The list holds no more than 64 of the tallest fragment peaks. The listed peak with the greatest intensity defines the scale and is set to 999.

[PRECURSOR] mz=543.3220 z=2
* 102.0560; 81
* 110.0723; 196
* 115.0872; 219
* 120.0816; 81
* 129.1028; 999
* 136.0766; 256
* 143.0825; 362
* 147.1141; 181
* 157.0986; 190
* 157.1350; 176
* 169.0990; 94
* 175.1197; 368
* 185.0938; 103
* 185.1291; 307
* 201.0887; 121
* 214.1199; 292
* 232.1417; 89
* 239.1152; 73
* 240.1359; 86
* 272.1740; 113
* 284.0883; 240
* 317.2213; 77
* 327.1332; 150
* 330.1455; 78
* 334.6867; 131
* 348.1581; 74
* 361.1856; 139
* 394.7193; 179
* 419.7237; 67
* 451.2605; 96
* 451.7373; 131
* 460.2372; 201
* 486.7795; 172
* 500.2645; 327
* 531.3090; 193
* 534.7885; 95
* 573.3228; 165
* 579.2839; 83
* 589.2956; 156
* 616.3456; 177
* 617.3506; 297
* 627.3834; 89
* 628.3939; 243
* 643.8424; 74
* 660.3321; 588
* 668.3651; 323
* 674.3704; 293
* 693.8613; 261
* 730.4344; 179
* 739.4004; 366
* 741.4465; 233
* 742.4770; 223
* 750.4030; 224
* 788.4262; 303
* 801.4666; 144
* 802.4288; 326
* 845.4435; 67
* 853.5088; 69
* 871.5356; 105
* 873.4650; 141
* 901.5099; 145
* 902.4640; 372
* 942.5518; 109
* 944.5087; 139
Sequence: LALKAIDEGR - high
Modified residues: none
Calculated monoisotopic mass: 1084.6241 Da
Precursor mass error: +5.0 ppm
Intensity explained: 22%
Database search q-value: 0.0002
Species: Acididesulfobacillus acetoxydans
Measured neutral mass: 1084.629 Da
Explained peaks: 660.3321 (y(6)) | 175.1197 (y(1)) | 185.1291 (b(2)) | 788.4262 (y(7)) | 394.7193 (y(7)++) | 157.1350 (a(2)) | 486.7795 (y(9)++) | 589.2956 (y(5)) | 901.5099 (y(8)) | 361.1856 (y(3)) | 451.2605 (y(8)++) | 232.1417 (y(2)) | 102.0560 (imm(E))
Another precursor seems to contribute: AAAAQTLGMPR (2+, m/z 543.79): 143.0825 (b(2)) | 214.1199 (b(3)) | 272.1740 (y(2)) | 460.2372 (y(4)) | 573.3228 (y(5)) | 674.3704 (y(6)) | 802.4288 (y(7)) | 873.4650 (y(8))

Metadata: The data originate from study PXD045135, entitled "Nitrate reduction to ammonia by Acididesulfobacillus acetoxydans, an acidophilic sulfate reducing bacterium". The sample was prepared from Acididesulfobacillus acetoxydans. The sample: strain: DSM 29876; material: cells; medium: anoxic basal medium with glycerol and yeast extract; time: mid-exponential phase; treatment: nitrate as electron acceptor (20 mM nitrate). The enzyme used for digestion was trypsin. MS/MS on Orbitrap Exploris 480, fragmentation by HCD.